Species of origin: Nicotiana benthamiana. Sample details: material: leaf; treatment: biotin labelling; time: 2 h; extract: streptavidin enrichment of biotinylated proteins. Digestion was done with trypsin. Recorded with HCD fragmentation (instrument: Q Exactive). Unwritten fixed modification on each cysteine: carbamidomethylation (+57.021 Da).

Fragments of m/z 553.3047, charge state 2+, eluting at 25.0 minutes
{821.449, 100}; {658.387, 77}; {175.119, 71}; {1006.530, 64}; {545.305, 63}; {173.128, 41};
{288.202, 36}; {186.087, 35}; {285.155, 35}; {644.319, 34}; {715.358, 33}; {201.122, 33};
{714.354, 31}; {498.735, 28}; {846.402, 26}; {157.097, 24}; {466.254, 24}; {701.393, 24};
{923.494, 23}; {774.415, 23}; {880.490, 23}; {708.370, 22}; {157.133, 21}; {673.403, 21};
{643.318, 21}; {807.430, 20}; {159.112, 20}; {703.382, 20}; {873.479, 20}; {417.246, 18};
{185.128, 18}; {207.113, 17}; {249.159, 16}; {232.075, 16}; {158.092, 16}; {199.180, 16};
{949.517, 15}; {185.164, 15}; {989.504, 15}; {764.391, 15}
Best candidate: VGQYIQELR (50%) / VGQYLQELR (50%)
I/L variants: identical fragment masses.
Observed mass: 1104.595 Da
Assignments, assuming the first:
- 157.097: b2+
- 158.092: y1-NH3+
- 175.119: y1+
- 186.087: internal GQ
- 285.155: b3+
- 288.202: y2+
- 417.246: y3+
- 466.254: y7-H2O++
- 545.305: y4+
- 658.387: y5+
- 821.449: y6+
- 949.517: y7+
- 989.504: y8-NH3+
- 1006.530: y8+